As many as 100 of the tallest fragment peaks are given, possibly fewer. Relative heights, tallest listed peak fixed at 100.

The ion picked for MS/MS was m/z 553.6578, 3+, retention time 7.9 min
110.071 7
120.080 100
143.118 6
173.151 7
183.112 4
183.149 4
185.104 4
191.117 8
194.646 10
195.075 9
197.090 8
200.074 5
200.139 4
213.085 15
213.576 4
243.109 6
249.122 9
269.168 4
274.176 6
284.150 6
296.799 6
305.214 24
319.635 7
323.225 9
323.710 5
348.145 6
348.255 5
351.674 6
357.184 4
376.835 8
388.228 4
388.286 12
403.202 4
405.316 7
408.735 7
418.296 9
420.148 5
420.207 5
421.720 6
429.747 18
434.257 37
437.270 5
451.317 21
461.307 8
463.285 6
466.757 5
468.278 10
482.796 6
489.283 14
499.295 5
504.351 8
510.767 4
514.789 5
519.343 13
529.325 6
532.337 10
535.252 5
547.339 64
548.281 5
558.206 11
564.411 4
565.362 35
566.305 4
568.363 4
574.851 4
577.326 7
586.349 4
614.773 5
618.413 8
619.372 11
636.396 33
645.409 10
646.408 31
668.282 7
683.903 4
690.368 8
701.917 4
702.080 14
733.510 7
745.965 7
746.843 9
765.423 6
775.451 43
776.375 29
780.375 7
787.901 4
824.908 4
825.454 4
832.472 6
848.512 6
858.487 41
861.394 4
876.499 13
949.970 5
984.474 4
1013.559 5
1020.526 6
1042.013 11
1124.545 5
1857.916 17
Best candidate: [+304.2071]-EIVETFANK[+304.2071] (0.99)
Modified residues: a TMTpro tag on the N-terminus and a TMTpro tag on K9; Molecular formula: C63[13C]14H125N13[15N]4O22; Precursor mass error: -1.2 ppm; Explained intensity: 46%; From protein: E3 SUMO-protein ligase RanBP2 (RANBP2, P49792); Taxon: Homo sapiens; Precursor neutral mass: 1657.952 Da
Labelled peaks: 120.080 is F immonium; 249.122 is int. TF; 305.214 is cleaved tag; 434.257 is b1; 451.317 is y1; 519.343 is a2; 529.325 is b2-H2O; 547.339 is b2; 565.362 is y2; 618.413 is a3; 619.372 is y3-NH3; 636.396 is y3; 646.408 is b3; 775.451 is b4; 858.487 is b5-H2O; 876.499 is b5; 1013.559 is y6

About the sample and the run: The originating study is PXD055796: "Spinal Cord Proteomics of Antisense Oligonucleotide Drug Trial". Derived from Homo sapiens. The digesting enzyme was trypsin. Instrument = Orbitrap Astral; fragmentation = HCD.